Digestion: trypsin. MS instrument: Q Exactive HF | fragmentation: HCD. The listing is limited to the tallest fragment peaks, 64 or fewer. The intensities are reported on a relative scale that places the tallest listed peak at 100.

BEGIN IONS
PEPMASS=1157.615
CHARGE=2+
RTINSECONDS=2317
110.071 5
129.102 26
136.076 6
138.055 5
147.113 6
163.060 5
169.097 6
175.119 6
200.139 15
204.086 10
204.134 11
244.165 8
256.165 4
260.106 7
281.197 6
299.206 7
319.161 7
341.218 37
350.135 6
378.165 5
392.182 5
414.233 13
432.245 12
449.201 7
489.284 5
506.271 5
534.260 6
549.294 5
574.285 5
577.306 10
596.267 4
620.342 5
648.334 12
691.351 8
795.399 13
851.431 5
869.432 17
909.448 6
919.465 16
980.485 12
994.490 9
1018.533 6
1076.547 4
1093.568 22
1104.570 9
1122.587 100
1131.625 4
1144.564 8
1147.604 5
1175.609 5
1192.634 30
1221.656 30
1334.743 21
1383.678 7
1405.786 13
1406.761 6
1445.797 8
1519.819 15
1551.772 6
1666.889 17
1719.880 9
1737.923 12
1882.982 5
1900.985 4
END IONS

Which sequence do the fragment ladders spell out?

At charge 2+, a precursor m/z of 1157.615 gives a neutral mass of 2313.215 Da.

Reading the y ions from the C-terminus, with water plus a proton (19.018) as the start:
y1 147.113: +128.095 = K
y2 204.134: +57.021 = G
y3 319.161: +115.027 = D
y4 432.245: +113.084 = L/I
y(n) 869.432: +437.187 = residues left unassigned
y(n) 1122.587: +253.155 = tentatively P + R, order unknown
y(n) 1221.656: +99.069 = V
y(n) 1334.743: +113.087 = L/I
y(n) 1405.786: +71.043 = A
y(n) 1519.819: +114.033 = N
y(n) 1666.889: +147.070 = F
y(n) 1737.923: +71.034 = A
y(n) 1900.985: +163.062 = Y
Final y -> MH+: 413.24 = residues left unassigned

The b ladder begins at 1.007 (a proton) and is read from the N-terminus:
b2 200.139: +199.132 = tentatively A + K, order unknown
b3 299.206: +99.067 = V
b4 414.233: +115.027 = D
b6 648.334: +234.101 = tentatively A + Y, or F + S, or H + P, order unknown
b7 795.399: +147.065 = F
b8 909.448: +114.049 = N
b9 980.485: +71.037 = A
b10 1093.568: +113.083 = L/I
b11 1192.634: +99.066 = V
b13 1445.797: +253.163 = tentatively P + R, order unknown
b(n) 1882.982: +437.185 = residues left unassigned

Partial sequence: <199.132>VDYAFNALV<253.163><437.185>LDGK. Each L may be isoleucine.

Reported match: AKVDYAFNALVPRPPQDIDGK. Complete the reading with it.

- AK: calculated 199.132, observed 199.132
- PR: calculated 253.154, observed 253.163
- PPQD: calculated 437.191, observed 437.185
Peptide mass: 2313.212 Da (calculated).

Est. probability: 0.99
Annotated peaks: y10 1122.587 | y11 1221.656 | b11 1192.634 | y1-H2O 129.102 | b10 1093.568 | y12 1334.743 | y8 869.432 | y15 1666.889 | y14 1519.819 | b2 200.139 | b4 414.233 | y13 1405.786 | b7 795.399 | b6 648.334 | b9 980.485 | y16 1737.923 | y4 432.245 | y2 204.134 | y10-H2O 1104.570 | b13 1445.797 | internal-PRPPQD 691.351 | y3 319.161 | b3 299.206 | internal-VDYA 449.201 | b3-H2O 281.197 | Imm-Y 136.076 | b8 909.448 | internal-DYA 350.135 | y1 147.113 | a6 620.342 | b17 1882.982 | internal-VDY 378.165 | b11-NH3 1175.609 | y8-H2O 851.431 | b10-NH3 1076.547 | y17 1900.985